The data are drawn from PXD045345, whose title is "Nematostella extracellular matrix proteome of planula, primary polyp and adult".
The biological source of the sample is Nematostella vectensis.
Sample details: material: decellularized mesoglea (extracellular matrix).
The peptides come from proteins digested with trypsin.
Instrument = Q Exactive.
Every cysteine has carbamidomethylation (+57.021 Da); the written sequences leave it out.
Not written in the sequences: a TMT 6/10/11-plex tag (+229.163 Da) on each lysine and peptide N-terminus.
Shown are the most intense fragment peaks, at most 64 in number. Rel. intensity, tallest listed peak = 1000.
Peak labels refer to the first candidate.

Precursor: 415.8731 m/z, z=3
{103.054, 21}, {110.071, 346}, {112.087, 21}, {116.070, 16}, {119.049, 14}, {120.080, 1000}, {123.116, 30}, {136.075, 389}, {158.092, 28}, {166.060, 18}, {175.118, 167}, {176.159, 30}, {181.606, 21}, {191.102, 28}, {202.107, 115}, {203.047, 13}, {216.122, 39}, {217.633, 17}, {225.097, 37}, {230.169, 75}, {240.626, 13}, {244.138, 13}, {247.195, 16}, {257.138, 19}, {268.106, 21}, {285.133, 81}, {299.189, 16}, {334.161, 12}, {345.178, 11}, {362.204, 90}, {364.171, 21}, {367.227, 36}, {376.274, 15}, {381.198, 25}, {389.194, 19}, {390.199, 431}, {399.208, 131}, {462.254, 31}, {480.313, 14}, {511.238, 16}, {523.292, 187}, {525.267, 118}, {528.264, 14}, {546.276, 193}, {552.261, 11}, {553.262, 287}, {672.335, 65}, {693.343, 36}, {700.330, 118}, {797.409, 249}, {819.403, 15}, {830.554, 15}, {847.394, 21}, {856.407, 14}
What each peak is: 175.12 = y1, 399.21 = y3, 546.28 = y4, 693.34 = y5, 856.41 = y6, 390.20 = b1, 553.26 = b2, 700.33 = b3, 847.39 = b4, 158.09 = y1-NH3, 244.14 = y2-H2O, 381.20 = y3-H2O, 191.10 = y3-H2O 2+, 528.26 = y4-H2O, 362.20 = a1, 525.27 = a2, 672.34 = a3, 819.40 = a4, 225.10 = int(HS), 257.14 = int(FH-CO), 285.13 = int(FH), 110.07 = H immonium, 112.09 = R-NH3 immonium, 120.08 = F immonium, 136.08 = Y immonium, 230.17 = tag ion
ID: CYFFHSR
ID confidence: 0.98
PTMs: only the fixed ones | Theoretical neutral mass: 1244.5964 Da | Precursor error: +0.9 ppm | Intensity explained: 78% | Cleavages seen: 5 of 6 | Source protein: 26S proteasome regulatory subunit RPN3 (NEMVEDRAFT_v1g233482, A7SQQ7) | Protein positions: 172-178 | Stretches of unproven order: H5-S6